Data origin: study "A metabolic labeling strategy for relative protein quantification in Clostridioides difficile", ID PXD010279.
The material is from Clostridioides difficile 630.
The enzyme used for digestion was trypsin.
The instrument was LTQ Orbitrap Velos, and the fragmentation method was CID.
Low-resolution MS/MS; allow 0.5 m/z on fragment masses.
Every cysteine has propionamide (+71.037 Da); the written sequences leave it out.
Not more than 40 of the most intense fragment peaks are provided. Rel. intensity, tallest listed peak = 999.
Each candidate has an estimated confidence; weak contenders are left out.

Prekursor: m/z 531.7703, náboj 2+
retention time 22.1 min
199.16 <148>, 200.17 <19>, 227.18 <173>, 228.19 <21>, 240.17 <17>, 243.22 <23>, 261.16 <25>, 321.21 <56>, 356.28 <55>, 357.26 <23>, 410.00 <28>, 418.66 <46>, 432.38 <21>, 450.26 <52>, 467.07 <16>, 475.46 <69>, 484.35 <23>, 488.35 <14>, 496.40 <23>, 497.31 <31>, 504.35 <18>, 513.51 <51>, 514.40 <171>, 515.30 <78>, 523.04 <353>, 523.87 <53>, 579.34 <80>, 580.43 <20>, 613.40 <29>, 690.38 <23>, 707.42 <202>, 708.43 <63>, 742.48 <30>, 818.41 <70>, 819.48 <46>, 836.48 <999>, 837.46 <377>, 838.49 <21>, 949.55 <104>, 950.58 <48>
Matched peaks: 321.21: y3 +SSK, 450.26: y4 +E, 579.34: y5 +E, 707.42: y6 +Q, 836.48: y7 +E, 418.66: y7 2+, 949.55: y8 +L, 475.46: y8 2+, 227.18: b2 +IL, 356.28: b3 +E, 484.35: b4 +Q, 613.40: b5 +E, 742.48: b6 +E, 432.38: y4-H2O, 690.38: y6-NH3, 818.41: y7-H2O, 199.16: a2, 523.04: precursor-H2O 2+, 580.43: y5 isotope, 708.43: y6 isotope, 837.46: y7 isotope, 950.58: y8 isotope
Candidate: ILEQEESSK
How sure: very high, 99%
Calculated monoisotopic mass: 1061.5241 Da
Error: +1.9 ppm
Cleavages seen: 6 of 8
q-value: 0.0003
Protein's organism: Clostridioides difficile
Order taken from the database: S7-K9